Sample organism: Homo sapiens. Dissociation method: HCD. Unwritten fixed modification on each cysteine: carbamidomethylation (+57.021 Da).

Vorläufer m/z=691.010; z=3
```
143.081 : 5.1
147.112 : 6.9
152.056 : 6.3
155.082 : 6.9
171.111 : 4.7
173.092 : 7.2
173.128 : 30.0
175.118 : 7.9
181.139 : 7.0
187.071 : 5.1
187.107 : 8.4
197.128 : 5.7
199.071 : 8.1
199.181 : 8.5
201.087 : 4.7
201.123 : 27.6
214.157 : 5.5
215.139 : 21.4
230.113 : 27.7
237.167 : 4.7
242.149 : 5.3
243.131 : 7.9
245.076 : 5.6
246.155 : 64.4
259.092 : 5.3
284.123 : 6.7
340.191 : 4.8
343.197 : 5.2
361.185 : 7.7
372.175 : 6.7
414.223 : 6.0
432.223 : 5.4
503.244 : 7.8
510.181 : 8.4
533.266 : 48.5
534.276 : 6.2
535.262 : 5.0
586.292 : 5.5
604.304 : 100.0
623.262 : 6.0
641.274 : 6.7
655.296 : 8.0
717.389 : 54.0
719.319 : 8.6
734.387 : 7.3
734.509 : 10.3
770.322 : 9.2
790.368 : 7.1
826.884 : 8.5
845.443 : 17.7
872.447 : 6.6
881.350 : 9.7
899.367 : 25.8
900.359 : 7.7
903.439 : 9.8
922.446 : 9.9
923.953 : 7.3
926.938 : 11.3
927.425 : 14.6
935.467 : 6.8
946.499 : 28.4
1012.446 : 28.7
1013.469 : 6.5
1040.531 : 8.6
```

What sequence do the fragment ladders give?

Precursor m/z 691.010 at 3+ works out to 2070.008 Da neutral mass.

Start at 19.018 (water plus a proton) and follow the y series from the C-terminus:
y1 175.118: +156.100 = R
y2 246.155: +71.037 = A
y3 361.185: +115.030 = D
y4 432.223: +71.038 = A
y5 533.266: +101.043 = T
y6 604.304: +71.038 = A
y7 717.389: +113.085 = L/I
y8 845.443: +128.054 = Q
y9 946.499: +101.056 = T
Whole peptide (MH+) minus the last y ion: 1124.52 = an open gap

b series read N-terminus first; origin at a proton (1.007):
b2 245.076: +244.069 = a gap, perhaps D + E, or M(+15.99) + P
b(n) 641.274: +396.198 = an open gap
b(n) 770.322: +129.048 = E
b(n) 899.367: +129.045 = E
b(n) 1012.446: +113.079 = L/I

Joining the ladders at b 1012.446 and y 946.499: 113.08 = L/I

Combined: <gap 244.069><gap 396.198>EELLTQLATADAR. These steps give only the mass of each gap. L stands for leucine or isoleucine, which have the same mass.

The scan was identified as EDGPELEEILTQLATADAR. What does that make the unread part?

- ED: calculated 244.070, observed 244.069
- GPEL: calculated 396.201, observed 396.198
Its calculated mass is 2070.012 Da, and the precursor gives 2070.008.

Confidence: 99%
Fragment matches: 175.118: y1, 246.155: y2, 361.185: y3, 432.223: y4, 533.266: y5, 604.304: y6, 717.389: y7, 845.443: y8, 946.499: y9, 245.076: b2, 641.274: b6, 770.322: b7, 899.367: b8, 1012.446: b9, 586.292: y6-H2O, 414.223: y8-H2O^2, 510.181: b5-H2O, 623.262: b6-H2O, 881.350: b8-H2O, 155.082: internal GP, 173.092: internal AT, 187.071: internal AD, 197.128: internal LT-H2O, 215.139: internal LT, 230.113: internal TQ, 242.149: internal QL, 243.131: internal EL, 259.092: internal EE, 284.123: internal GPE, 343.197: internal LTQ, 372.175: internal ELE